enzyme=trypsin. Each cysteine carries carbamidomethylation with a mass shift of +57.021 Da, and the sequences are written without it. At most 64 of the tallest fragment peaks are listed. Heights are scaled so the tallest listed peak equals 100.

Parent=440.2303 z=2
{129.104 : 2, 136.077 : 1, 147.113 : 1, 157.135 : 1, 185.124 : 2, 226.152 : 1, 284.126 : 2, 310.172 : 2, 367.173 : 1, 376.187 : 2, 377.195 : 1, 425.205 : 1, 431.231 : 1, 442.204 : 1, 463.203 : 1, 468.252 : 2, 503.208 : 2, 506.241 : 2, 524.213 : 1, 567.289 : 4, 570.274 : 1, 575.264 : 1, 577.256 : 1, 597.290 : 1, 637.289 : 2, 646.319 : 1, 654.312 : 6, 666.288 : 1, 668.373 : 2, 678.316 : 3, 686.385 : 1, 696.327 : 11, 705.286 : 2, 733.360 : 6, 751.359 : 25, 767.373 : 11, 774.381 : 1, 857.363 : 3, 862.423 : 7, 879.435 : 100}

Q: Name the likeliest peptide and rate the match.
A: KPGETGYK
Chance of being right: 0.99

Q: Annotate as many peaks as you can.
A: 147.113 y1, 310.172 y2, 468.252 y4, 597.290 y5, 654.312 y6, 751.359 y7, 376.187 y7^2, 226.152 b2, 733.360 b7, 367.173 b7^2, 129.104 y1-18, 637.289 y6-17, 431.231 prec-18^2, 284.126 int. PGE, 136.077 imm(Y)